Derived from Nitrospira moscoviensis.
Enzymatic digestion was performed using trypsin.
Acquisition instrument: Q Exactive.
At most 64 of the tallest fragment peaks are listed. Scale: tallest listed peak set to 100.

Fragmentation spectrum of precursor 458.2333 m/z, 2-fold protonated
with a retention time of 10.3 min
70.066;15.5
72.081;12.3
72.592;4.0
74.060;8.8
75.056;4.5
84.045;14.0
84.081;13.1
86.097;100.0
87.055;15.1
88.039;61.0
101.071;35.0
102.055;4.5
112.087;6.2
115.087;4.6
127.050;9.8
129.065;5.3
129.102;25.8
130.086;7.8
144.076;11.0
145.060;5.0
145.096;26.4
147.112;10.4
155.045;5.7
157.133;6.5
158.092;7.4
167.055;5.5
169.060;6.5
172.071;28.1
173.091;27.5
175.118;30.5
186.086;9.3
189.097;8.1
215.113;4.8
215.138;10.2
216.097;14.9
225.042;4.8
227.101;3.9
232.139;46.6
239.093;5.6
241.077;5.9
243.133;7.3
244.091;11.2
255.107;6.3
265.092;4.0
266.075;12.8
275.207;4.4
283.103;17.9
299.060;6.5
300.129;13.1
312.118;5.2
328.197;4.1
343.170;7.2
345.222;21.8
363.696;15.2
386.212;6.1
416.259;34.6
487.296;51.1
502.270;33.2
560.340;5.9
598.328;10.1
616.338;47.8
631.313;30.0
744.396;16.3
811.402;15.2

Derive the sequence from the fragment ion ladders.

The precursor, m/z 458.2333 with charge state 2+, has neutral mass 914.452 Da.

y ladder (C-terminus first), start = water + proton (19.018):
y1 175.118: +156.100 = R
y2 232.139: +57.021 = G
y3 345.222: +113.083 = L/I
y4 416.259: +71.037 = A
y5 487.296: +71.037 = A
y6 616.338: +129.042 = E
y7 744.396: +128.058 = Q
Spacing between the final y ion and MH+: 171.06 = possibly G + N

With a proton (1.007) as the starting point, the b ladder from the N-terminus reads:
b2 172.071: +171.064 = possibly G + N
b3 300.129: +128.058 = Q

Combined: [gap 171.064]QEAALGR. These steps give only the mass of each gap. Mass does not tell L from I, so L stands for either.

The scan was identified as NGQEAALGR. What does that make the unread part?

171.064 Da is NG, whose residues add up to 171.064.
Calculated mass 914.457 Da; observed 914.452 Da.

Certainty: 0.99
Assigned peaks: 84.045 = E-H2O immonium, 86.097 = L/I immonium, 87.055 = a1, 101.071 = Q immonium, 102.055 = E immonium, 112.087 = R-NH3 immonium, 144.076 = a2, 155.045 = b2-NH3, 158.092 = y1-NH3, 172.071 = b2, 175.118 = y1, 186.086 = internal-GQ, 215.113 = y2-NH3, 232.139 = y2, 283.103 = b3-NH3, 300.129 = b3, 328.197 = y3-NH3, 345.222 = y3, 363.696 = y7-H2O(2+), 416.259 = y4, 487.296 = y5, 598.328 = y6-H2O, 616.338 = y6, 744.396 = y7